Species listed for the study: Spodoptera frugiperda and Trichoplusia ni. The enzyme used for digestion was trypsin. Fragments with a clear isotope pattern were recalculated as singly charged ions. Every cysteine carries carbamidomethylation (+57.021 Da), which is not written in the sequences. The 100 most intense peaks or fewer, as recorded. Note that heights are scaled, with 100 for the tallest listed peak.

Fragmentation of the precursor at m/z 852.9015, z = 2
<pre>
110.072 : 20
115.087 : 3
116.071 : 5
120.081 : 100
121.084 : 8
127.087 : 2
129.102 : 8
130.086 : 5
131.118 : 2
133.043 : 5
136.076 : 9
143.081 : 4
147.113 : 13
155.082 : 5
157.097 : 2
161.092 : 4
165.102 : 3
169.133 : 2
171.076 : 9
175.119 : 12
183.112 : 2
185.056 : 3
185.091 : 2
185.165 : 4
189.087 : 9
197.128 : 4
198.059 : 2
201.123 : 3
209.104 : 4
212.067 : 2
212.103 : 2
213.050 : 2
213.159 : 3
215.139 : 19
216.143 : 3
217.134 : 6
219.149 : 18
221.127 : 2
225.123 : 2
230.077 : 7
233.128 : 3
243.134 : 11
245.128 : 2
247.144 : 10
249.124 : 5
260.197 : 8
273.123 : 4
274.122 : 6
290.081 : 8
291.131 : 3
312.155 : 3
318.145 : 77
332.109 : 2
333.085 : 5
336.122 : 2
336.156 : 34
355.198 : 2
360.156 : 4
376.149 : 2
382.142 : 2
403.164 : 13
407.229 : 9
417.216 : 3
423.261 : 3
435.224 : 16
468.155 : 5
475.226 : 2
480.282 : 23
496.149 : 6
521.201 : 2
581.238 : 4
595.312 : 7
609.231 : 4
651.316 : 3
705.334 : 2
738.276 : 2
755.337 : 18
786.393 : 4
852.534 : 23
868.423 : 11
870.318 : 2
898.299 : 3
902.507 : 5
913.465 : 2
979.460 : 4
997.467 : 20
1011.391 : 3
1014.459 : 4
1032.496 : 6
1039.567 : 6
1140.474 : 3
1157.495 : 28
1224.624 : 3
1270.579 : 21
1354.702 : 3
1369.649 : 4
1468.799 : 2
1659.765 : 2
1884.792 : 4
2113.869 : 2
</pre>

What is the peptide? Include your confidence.
STFVICEICDGYIK [very strong]

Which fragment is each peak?
147.113 (y1), 260.197 (y2), 423.261 (y3), 480.282 (y4), 595.312 (y5), 755.337 (y6), 868.423 (y7), 997.467 (y8), 1157.495 (y9), 1270.579 (y10), 1369.649 (y11), 189.087 (b2), 336.156 (b3), 435.224 (b4), 129.102 (y1-H2O), 130.086 (y1-NH3), 979.460 (y8-H2O), 1140.474 (y9-NH3), 171.076 (b2-H2O), 318.145 (b3-H2O), 417.216 (b4-H2O), 161.092 (a2), 407.229 (a4), 185.165 (VI-CO internal), 213.159 (VI internal), 215.139 (EI-CO internal), 219.149 (FV-CO internal), 221.127 (TF-CO internal), 225.123 (EI-H2O internal), 243.134 (EI internal), 247.144 (FV internal), 249.124 (TF internal), 274.122 (IC internal), 290.081 (CE internal), 333.085 (CDG internal), 336.122 (DGY internal), 403.164 (ICE internal), 496.149 (CDGY internal), 120.081 (immonium F), 133.043 (immonium C(cam)), 136.076 (immonium Y), 121.084 (immonium F M+1), 216.143 (EI-CO internal M+1)

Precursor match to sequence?
Computed m/z 852.9022, giving -0.8 ppm error.

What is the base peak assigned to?
It is immonium F at m/z 120.081: the immonium ion of phenylalanine.

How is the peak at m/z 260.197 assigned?
The peak at m/z 260.197 is assigned to y2, which represents the last 2 residues (IK), charge 1+.